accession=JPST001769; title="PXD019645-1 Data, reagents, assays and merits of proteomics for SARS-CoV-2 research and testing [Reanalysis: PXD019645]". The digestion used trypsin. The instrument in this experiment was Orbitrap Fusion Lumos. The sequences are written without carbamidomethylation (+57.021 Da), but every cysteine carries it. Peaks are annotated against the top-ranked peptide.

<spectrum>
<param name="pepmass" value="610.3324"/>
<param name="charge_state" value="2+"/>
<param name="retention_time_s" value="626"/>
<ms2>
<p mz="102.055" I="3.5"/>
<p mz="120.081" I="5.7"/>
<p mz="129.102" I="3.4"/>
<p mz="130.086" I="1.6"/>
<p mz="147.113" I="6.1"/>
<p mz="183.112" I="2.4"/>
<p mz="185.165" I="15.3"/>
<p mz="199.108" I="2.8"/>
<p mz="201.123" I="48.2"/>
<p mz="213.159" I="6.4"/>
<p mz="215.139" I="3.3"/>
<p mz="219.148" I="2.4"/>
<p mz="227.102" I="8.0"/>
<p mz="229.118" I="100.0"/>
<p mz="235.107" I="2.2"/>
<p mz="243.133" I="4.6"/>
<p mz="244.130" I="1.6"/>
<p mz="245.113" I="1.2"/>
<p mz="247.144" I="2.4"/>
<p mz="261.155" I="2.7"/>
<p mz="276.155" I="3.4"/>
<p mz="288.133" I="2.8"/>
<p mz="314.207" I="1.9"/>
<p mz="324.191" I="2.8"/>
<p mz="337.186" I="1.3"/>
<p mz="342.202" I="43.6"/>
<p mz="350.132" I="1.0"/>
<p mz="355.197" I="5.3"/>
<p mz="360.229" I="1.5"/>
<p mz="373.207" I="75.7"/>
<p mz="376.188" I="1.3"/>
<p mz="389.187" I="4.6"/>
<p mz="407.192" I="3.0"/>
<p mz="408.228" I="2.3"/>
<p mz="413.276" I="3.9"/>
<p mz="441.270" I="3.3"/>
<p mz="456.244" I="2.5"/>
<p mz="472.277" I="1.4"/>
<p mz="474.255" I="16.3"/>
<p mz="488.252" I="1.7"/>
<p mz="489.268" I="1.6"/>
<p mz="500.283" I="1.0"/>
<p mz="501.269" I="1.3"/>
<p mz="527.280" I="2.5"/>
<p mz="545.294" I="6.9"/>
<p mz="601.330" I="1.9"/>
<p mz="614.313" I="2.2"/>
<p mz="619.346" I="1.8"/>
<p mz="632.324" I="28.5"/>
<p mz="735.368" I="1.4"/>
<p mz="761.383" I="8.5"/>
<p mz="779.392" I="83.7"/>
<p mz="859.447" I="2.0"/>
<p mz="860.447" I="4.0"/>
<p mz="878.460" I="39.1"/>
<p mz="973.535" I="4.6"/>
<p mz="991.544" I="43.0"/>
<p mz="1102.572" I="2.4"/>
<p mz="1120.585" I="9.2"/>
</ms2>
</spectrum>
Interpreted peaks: y1+ = 147.113 | y2+ = 276.155 | y3+ = 373.207 | y4+ = 474.255 | y5+ = 545.294 | y6+ = 632.324 | y7+ = 779.392 | y8+ = 878.460 | y9+ = 991.544 | y10+ = 1120.585 | b2+ = 229.118 | b3+ = 342.202 | b4+ = 441.270 | y1-H2O+ = 129.102 | y1-NH3+ = 130.086 | y3-H2O+ = 355.197 | y4-H2O+ = 456.244 | y5-H2O+ = 527.280 | y6-H2O+ = 614.313 | y7-H2O+ = 761.383 | y8-H2O+ = 860.447 | y9-H2O+ = 973.535 | y10-H2O+ = 1102.572 | b3-H2O+ = 324.191 | a2+ = 201.123 | a3+ = 314.207 | a4+ = 413.276 | parent-H2O++ = 601.330 | internal LV-CO = 185.165 | internal TP = 199.108 | internal LV = 213.159 | internal EL-CO = 215.139 | internal VF-CO = 219.148 | internal PE = 227.102 | internal FS = 235.107 | internal EL = 243.133 | internal VF = 247.144 | internal LVF = 360.229 | internal FSAT = 407.192 | internal ELVF = 489.268 | immonium E = 102.055 | immonium F = 120.081
First choice: VELVFSATPEK
Chance of being right: 99%
Modifications: none; Monoisotopic mass: 1218.6496 Da; Precursor error: +0.5 ppm; Intensity explained: 95%; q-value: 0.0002; Precursor neutral mass: 1218.650 Da; Residues whose order the peaks leave open: none